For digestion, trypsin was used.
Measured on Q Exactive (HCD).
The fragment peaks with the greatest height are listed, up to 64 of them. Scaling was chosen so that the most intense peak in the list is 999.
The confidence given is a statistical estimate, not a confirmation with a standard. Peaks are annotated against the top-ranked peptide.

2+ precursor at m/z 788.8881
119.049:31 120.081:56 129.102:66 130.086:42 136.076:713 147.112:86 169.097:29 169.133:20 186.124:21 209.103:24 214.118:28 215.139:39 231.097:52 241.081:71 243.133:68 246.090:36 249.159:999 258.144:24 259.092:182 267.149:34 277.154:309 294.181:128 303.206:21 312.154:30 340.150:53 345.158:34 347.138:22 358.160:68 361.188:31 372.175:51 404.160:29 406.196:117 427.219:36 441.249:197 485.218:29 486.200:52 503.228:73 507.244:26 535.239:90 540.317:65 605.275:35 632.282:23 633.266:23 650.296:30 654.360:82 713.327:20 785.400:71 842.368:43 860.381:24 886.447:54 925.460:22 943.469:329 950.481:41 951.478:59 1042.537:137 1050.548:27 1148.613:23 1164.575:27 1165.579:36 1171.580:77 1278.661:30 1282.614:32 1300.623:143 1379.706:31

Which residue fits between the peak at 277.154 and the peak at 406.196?
Delta = 129.042; match: glutamate (E) (residue mass 129.043).

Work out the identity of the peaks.
- 120.081: immonium F
- 129.102: y1-H2O+
- 130.086: y1-NH3+
- 136.076: immonium Y
- 147.112: y1+
- 186.124: int NV-CO
- 214.118: int NV
- 215.139: int IE-CO
- 231.097: int EE-CO
- 241.081: int EE-H2O
- 243.133: int IE
- 246.090: int MN
- 249.159: a2+
- 258.144: int VGT
- 259.092: int EE
- 277.154: b2+
- 294.181: y2+
- 340.150: int EEV-H2O
- 345.158: int MNV
- 347.138: int TMN
- 358.160: int EEV
- 361.188: int NVF
- 372.175: int IEE
- 404.160: int GTMN
- 406.196: b3+
- 441.249: y3+
- 507.244: a4+
- 535.239: b4+
- 540.317: y4+
- 654.360: y5+
- 785.400: y6+
- 886.447: y7+
- 925.460: y8-H2O+
- 943.469: y8+
- 1042.537: y9+
- 1171.580: y10+
- 1282.614: y11-H2O+
- 1300.623: y11+

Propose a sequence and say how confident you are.
YIEEVGTMNVFFK
Assignment confidence: confident